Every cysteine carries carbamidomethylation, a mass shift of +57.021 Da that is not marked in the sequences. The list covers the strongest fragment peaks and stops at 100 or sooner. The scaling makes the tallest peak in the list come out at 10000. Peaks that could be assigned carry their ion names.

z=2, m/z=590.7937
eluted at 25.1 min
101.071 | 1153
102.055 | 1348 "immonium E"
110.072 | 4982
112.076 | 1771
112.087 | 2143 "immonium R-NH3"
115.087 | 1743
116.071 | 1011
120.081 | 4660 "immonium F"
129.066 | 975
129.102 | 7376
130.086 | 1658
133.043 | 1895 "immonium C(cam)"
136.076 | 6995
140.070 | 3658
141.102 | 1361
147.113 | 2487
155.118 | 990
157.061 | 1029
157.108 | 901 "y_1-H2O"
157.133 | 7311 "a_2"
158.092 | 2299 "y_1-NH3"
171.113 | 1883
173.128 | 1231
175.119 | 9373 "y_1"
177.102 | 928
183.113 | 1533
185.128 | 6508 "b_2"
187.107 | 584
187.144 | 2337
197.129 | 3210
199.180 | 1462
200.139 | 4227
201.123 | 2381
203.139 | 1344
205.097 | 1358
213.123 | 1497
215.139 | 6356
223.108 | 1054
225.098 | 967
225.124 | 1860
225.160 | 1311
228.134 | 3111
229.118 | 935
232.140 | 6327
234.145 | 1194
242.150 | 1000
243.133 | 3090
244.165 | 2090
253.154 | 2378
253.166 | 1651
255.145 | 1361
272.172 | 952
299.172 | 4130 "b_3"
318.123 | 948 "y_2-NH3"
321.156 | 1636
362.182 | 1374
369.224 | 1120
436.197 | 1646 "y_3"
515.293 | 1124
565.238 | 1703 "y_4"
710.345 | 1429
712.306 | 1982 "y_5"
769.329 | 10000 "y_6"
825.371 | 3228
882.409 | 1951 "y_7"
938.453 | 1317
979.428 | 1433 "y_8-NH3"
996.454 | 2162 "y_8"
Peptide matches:
  ALNIGFETCR: secure, 99%
Modified residues: only the fixed ones
Elemental formula: C50H81N15O16S
Backbone bonds with an ion: 7 of 9
From protein: CD44 antigen (CD44, Q05078)
Protein's organism: Equus caballus
Stretches of unproven order: A1-L2, T8-C9

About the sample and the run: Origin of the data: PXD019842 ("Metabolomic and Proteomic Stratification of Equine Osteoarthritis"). The sample was taken from Equus caballus. Peptides were produced with trypsin as the protease. Acquisition instrument: Q Exactive.